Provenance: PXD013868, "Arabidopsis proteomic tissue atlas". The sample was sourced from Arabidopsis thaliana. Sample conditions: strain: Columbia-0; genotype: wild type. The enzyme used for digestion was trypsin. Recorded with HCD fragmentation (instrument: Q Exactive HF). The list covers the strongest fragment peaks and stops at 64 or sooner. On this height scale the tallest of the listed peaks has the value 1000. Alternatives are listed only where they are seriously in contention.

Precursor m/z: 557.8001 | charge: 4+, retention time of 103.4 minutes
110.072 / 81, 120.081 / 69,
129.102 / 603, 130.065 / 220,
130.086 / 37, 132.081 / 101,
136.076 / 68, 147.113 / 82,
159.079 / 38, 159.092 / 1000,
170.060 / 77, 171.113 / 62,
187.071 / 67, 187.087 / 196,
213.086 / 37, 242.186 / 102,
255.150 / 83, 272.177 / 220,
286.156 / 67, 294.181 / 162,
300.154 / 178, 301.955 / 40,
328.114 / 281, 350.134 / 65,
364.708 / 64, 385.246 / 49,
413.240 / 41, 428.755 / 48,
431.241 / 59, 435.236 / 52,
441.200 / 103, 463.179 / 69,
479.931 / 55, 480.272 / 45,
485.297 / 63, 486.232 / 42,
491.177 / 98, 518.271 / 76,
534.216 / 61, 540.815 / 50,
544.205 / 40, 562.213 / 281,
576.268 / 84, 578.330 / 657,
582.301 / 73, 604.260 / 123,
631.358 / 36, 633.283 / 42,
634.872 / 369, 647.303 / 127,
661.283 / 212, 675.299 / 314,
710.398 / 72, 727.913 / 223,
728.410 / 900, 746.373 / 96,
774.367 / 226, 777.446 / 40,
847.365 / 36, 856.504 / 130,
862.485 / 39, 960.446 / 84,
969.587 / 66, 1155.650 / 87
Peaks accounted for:
| m/z | ion |
|---|---|
| 147.113 | y1 +K |
| 294.181 | y2 +F |
| 431.241 | y3 +H |
| 518.271 | y4 +S |
| 631.358 | y5 +L |
| 728.410 | y6 +P |
| 364.708 | y6++ |
| 856.504 | y7 +K |
| 428.755 | y7++ |
| 969.587 | y8 +I |
| 485.297 | y8++ |
| 1155.650 | y10 +GE |
| 578.330 | y10++ |
| 634.872 | y11++ +L |
| 727.913 | y12++ +W |
| 777.446 | y13++ +V |
| 441.200 | b4 |
| 604.260 | b5 +Y |
| 675.299 | b6 +A |
| 774.367 | b7 +V |
| 960.446 | b8 +W |
| 129.102 | y1-H2O |
| 130.086 | y1-NH3 |
| 710.398 | y6-H2O |
| 540.815 | y9-H2O++ |
| 576.268 | a5 |
| 647.303 | a6 |
| 746.373 | a7 |
| 171.113 | internal AV |
| 187.071 | internal GE |
| 213.086 | internal PD |
| 242.186 | internal IK |
| 286.156 | internal VW |
| 300.154 | internal LGE |
| 328.114 | internal PDD |
| 350.134 | internal DYA |
| 413.240 | internal LGEI |
| 435.236 | internal PLSH |
| 486.232 | internal WLGE |
| 491.177 | internal PDDY |
| 562.213 | internal PDDYA |
| 582.301 | internal PLSHF |
| 661.283 | internal PDDYAV |
| 110.072 | Imm-H |
| 120.081 | Imm-F |
| 136.076 | Imm-Y |
| 159.092 | Imm-W |
Call: LPDDYAVWLGEIKPLSHFK
Estimated confidence: 99%
Mods: none | Elemental formula: C107H158N24O28 | Calculated monoisotopic mass: 2227.1677 Da | Intensity explained: 85% | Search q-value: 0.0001 | Observed mass: 2227.171 Da | Order not shown by the fragments: L1-D4, G10-E11